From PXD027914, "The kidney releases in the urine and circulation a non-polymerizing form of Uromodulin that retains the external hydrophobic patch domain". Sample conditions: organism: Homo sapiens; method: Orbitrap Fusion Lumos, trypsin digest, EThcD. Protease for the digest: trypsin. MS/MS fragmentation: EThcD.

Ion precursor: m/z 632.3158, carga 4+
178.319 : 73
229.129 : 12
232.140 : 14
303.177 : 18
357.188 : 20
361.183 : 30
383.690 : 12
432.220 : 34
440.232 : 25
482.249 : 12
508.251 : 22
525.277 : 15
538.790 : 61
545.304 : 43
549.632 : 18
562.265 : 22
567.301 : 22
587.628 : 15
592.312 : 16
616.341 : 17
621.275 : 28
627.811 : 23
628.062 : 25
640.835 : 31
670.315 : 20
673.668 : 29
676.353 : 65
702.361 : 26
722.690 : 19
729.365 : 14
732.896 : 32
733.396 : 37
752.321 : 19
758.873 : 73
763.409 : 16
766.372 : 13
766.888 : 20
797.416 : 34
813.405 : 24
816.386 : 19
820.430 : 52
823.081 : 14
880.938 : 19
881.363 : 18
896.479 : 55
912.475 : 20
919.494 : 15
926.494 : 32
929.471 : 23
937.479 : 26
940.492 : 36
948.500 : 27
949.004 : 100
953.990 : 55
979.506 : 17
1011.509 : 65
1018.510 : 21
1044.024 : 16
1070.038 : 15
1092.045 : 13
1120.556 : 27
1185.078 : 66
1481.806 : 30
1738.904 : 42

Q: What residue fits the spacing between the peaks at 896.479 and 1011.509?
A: Gap 115.030: aspartate (D), residue mass 115.027.

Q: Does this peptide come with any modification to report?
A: No, nothing to report.

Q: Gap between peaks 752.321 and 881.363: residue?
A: Between the peaks lies a gap of 129.042, matching glutamate (E), for which the residue mass is 129.043.

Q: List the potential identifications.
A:
  HETGEVLLDEPLKALEDEFGER 0.99

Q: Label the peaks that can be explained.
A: y3 = 361.183; b7^2+ = 383.690; b8^2+ = 440.232; y4 = 508.251; b10^2+ = 562.265; y15^3+ = 587.628; b16^3+ = 592.312; z5 = 621.275; prec-18^4+ = 627.811; prec-17^4+ = 628.062; c6 = 670.315; b18^3+ = 673.668; y12^2+ = 702.361; b19^3+ = 722.690; y6 = 752.321; z13^2+ = 758.873; b7 = 766.372; z14^2+ = 816.386; y15^2+ = 880.938; y7 = 881.363; c8 = 896.479; z16^2+ = 929.471; y16^2+ = 937.479; c17^2+ = 953.990; c9 = 1011.509; c18^2+ = 1018.510; c19^2+ = 1092.045; c20^2+ = 1120.556; c21^2+ = 1185.078